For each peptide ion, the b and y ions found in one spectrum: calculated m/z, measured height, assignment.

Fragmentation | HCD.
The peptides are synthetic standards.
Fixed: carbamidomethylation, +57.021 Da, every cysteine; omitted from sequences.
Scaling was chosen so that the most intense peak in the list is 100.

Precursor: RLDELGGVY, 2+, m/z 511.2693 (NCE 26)
182.08 / 74 (y1+)
270.19 / 1 (b2+)
281.15 / 6 (y2+)
314.18 / 1 (b5++)
338.17 / 1 (y3+)
342.69 / 7 (b6++)
371.20 / 6 (b7++)
385.22 / 2 (b3+)
395.19 / 1 (y4+)
420.73 / 1 (b8++)
508.28 / 1 (y5+)
514.26 / 4 (b4+)
627.35 / 7 (b5+)
684.37 / 8 (b6+)
741.39 / 82 (b7+)
840.46 / 100 (b8+)

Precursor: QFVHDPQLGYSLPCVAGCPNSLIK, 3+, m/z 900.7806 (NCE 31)
147.11 / 8 (y1+)
260.20 / 5 (y2+)
426.70 / 12 (b7++)
483.25 / 8 (b8++)
511.76 / 7 (b9++)
627.29 / 19 (b5+)
658.33 / 47 (y12++)
671.41 / 49 (y6+)
852.40 / 21 (b7+)
888.46 / 52 (y8+)
959.50 / 65 (y9+)
965.48 / 18 (b8+)
1022.51 / 19 (b9+)
1058.57 / 32 (y10+)
1218.60 / 7 (y11+)
1315.65 / 100 (y12+)
1385.68 / 7 (b12+)

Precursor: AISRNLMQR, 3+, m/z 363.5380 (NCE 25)
175.12 / 4 (y1+)
185.13 / 3 (b2+)
271.66 / 1 (b5++)
274.15 / 1 (y4++)
303.18 / 4 (y2+)
328.20 / 1 (b6++)
409.23 / 1 (y6++)
428.26 / 1 (b4+)
434.22 / 5 (y3+)
452.74 / 100 (y7++)
509.28 / 15 (y8++)
542.30 / 2 (b5+)
547.30 / 1 (y4+)
655.39 / 1 (b6+)
661.35 / 2 (y5+)

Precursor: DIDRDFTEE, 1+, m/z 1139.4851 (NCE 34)
229.12 / 17 (b2+)
277.10 / 4 (y2+)
344.15 / 11 (b3+)
378.15 / 5 (y3+)
500.25 / 30 (b4+)
525.22 / 2 (y4+)
615.27 / 49 (b5+)
762.34 / 9 (b6+)
796.35 / 100 (y6+)
863.39 / 8 (b7+)
911.37 / 9 (y7+)
992.43 / 39 (b8+)
1024.46 / 88 (y8+)

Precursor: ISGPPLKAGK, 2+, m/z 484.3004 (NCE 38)
147.11 / 12 (y1+)
201.12 / 13 (b2+)
204.13 / 7 (y2+)
258.14 / 2 (b3+)
275.17 / 17 (y3+)
307.21 / 7 (y6++)
355.20 / 2 (b4+)
355.73 / 42 (y7++)
384.24 / 10 (y8++)
403.27 / 30 (y4+)
427.76 / 7 (y9++)
452.25 / 13 (b5+)
516.35 / 11 (y5+)
613.40 / 100 (y6+)
710.46 / 40 (y7+)
767.48 / 29 (y8+)
854.51 / 48 (y9+)

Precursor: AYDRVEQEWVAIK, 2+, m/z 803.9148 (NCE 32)
147.11 / 65 (y1+)
235.11 / 2 (b2+)
260.20 / 41 (y2+)
331.23 / 44 (y3+)
430.30 / 12 (y4+)
431.71 / 4 (b7++)
496.23 / 20 (b8++)
506.24 / 10 (b4+)
589.27 / 40 (b9++)
605.30 / 6 (b5+)
616.38 / 7 (y5+)
629.35 / 10 (y10++)
638.80 / 20 (b10++)
674.32 / 9 (b11++)
734.35 / 17 (b6+)
745.42 / 1 (y6+)
862.41 / 14 (b7+)
991.45 / 100 (b8+)
1002.53 / 2 (y8+)
1101.59 / 4 (y9+)
1177.53 / 62 (b9+)
1276.60 / 34 (b10+)
1347.63 / 73 (b11+)
1460.72 / 16 (b12+)